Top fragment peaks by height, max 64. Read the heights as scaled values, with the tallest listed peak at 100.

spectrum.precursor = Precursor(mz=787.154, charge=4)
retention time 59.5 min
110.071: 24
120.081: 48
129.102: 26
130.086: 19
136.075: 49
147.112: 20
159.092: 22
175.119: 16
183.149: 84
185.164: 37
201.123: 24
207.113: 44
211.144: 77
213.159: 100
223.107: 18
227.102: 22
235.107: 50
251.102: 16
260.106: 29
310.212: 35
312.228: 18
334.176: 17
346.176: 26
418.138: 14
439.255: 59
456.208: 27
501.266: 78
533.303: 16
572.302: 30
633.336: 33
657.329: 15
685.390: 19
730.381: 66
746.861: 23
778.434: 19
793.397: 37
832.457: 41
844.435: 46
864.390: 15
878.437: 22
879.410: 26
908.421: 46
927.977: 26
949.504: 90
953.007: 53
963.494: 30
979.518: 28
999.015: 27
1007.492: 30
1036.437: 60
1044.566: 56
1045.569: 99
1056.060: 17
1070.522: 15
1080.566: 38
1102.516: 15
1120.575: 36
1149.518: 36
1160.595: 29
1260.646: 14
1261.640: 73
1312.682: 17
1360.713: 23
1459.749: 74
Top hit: YAVIC(cam)QEN(deam)GLVPIVEPEILVDGSHDIHK [leaning, 80%]
Measured neutral mass: 3144.587 Da
Interpreted peaks: 110.071 imm H | 129.102 y1-18 | 130.086 y1-17 | 136.075 imm Y | 147.112 y1 | 207.113 a2 | 235.107 b2 | 310.212 internal LVP | 334.176 b3 | 418.138 internal C(cam)QE | 439.255 internal PIVE | 633.336 y17(3+) | 730.381 y13(2+) | 793.397 y7 | 844.435 y15(2+) | 864.390 b7 | 908.421 y8 | 949.504 y17(2+) | 1007.492 y9 | 1036.437 b9 | 1120.575 y10 | 1149.518 b10 | 1261.640 y23-17(2+) | 1459.749 y13

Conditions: Cleaved with trypsin. Spectra from Orbitrap Exploris 480, fragmentation method HCD.